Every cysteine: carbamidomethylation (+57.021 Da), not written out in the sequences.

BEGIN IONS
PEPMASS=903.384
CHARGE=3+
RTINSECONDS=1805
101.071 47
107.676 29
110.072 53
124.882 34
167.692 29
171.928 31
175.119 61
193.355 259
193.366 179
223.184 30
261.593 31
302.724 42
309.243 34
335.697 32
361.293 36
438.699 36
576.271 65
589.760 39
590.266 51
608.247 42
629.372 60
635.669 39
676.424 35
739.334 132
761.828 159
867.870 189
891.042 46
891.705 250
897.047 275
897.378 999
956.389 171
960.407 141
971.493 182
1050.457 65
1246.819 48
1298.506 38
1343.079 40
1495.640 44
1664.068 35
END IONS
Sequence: QGQSSHYGQPDTQDQSSHYGQTDR isolated at M+1 (very likely, 90%)
Molecular formula: C109H159N37O45
Matched intensity: 61%
Bonds covered: 9 of 23
From protein: Repetin (RPTN, Q6XPR3)
Residues whose order the peaks leave open: Q1-Y7, G8-Q9, P10-D11, T12-D14, G20-D23
Marked peaks: 101.071 is a1, 110.072 is immonium H, 175.119 is y1, 438.699 is y7++, 576.271 is y5, 589.760 is y10++, 590.266 is y10++ isotope, 608.247 is b6-NH3, 739.334 is y6, 761.828 is y13++, 867.870 is y15++, 897.047 is prec-H2O+++, 897.378 is prec-NH3+++, 956.389 is b9-NH3, 960.407 is y17++, 1050.457 is y9

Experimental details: The material is from Homo sapiens. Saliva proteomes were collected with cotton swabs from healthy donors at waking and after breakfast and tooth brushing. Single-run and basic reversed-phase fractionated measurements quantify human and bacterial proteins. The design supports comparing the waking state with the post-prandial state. Sample details: material: saliva; clinical group: healthy; fraction: 5. The digesting enzyme was trypsin. Fragmentation was done with HCD.